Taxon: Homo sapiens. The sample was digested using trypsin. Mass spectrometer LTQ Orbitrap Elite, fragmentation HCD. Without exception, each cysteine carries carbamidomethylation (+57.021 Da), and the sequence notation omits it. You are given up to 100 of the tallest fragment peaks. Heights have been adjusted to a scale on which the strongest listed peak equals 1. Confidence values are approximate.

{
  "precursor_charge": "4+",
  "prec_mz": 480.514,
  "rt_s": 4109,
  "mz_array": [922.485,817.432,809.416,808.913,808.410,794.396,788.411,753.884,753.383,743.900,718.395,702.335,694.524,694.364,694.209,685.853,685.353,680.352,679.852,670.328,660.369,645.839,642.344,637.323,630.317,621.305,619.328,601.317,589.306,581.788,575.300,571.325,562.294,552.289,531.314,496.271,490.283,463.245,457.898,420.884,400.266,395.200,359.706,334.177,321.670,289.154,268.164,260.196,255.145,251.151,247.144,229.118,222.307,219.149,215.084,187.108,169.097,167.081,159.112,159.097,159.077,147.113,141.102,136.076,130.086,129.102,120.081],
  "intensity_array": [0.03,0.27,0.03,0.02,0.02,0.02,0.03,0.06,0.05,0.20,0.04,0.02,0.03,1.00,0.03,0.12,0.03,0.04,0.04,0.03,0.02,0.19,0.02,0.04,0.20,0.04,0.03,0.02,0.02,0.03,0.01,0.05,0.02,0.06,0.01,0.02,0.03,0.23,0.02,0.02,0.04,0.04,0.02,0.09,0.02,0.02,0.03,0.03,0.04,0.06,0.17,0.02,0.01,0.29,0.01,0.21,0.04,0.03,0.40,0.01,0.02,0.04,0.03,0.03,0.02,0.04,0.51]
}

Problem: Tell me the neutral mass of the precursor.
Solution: Subtract 1.00728 from the m/z and multiply the result by 4: 1918.027 Da.

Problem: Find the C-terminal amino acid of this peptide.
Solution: Lysine, symbol K.

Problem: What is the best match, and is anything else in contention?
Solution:
  VSVFVPPRDGFFGNPRK (99%)

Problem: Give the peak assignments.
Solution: 120.081 is immonium F, 129.102 is y1-H2O, 130.086 is y1-NH3, 147.113 is y1, 159.112 is a2, 169.097 is b2-H2O, 187.108 is b2, 219.149 is internal VF-CO, 247.144 is internal VF, 268.164 is b3-H2O, 334.177 is internal SVF, 359.706 is y6++, 400.266 is y3, 463.245 is y12+++, 496.271 is y13+++, 571.325 is y5, 601.317 is b11++, 637.323 is y11-NH3++, 645.839 is y11++, 670.328 is internal PPRDGF, 685.353 is y12-H2O++, 685.853 is y12-NH3++, 694.364 is y12++, 718.395 is y6, 743.900 is y13++, 808.913 is b15++, 809.416 is b15++ isotope, 817.432 is y14++, 922.485 is y8

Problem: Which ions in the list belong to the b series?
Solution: b2, b11 and b15.

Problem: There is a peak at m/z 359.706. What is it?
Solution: m/z 359.706, ion y6++, the last 6 residues (FGNPRK), charge 2+.

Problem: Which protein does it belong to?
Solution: Immunoglobulin heavy constant mu (IGHM, P01871), residues 113 to 129 (shared; other genes: 1).